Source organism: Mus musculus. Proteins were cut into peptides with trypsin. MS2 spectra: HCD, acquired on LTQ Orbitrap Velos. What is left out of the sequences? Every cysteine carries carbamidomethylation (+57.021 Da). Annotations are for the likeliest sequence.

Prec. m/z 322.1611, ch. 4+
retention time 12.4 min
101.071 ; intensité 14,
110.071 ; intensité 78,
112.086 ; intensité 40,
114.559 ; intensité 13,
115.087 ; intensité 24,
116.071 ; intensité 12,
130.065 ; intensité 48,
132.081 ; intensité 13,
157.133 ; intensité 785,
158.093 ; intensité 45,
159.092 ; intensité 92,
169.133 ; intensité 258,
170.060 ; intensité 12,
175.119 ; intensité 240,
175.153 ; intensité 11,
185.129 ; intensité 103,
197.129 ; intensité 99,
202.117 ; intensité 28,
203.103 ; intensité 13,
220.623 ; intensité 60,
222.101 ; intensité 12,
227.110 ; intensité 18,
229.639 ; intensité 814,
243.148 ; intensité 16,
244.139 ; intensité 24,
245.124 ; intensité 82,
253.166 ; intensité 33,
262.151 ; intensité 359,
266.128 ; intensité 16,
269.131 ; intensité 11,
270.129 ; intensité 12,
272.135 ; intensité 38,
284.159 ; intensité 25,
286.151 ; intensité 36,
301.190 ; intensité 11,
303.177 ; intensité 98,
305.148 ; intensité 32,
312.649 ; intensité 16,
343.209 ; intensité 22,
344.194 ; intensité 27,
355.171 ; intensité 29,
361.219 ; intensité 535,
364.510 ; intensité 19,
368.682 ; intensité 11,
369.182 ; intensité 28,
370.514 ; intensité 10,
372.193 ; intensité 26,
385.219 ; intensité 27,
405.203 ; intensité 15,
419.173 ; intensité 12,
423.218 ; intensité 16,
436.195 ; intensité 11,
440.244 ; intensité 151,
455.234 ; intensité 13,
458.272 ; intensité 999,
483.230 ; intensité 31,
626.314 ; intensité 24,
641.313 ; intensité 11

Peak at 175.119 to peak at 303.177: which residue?
Here the gap is 128.058, a match for glutamine (Q) with its residue mass of 128.059.

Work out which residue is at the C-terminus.
It is arginine (R).

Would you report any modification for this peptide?
Yes, this peptide carries oxidation on M4.

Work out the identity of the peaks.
{"175.119": "y1", "303.177": "y2", "220.623": "y3++", "626.314": "y4", "385.219": "b3", "158.093": "y1-NH3", "286.151": "y2-NH3", "305.148": "y4-NH3++", "369.182": "y5-NH3++", "253.166": "b2-NH3", "483.230": "b7-H2O++", "101.071": "immonium Q", "110.071": "immonium H", "112.086": "immonium R-NH3", "159.092": "immonium W"}

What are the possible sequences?
IRDM(ox)QWHQR (prob. 0.99)

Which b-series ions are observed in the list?
b3.

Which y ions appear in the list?
y1, y2, y3 and y4.

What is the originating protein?
Beta-crystallin B2 (Crybb2, P62696), residues 190 to 198.

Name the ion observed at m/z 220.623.
m/z 220.623 is labelled y3++, which refers to the last 3 residues (HQR), charge 2+.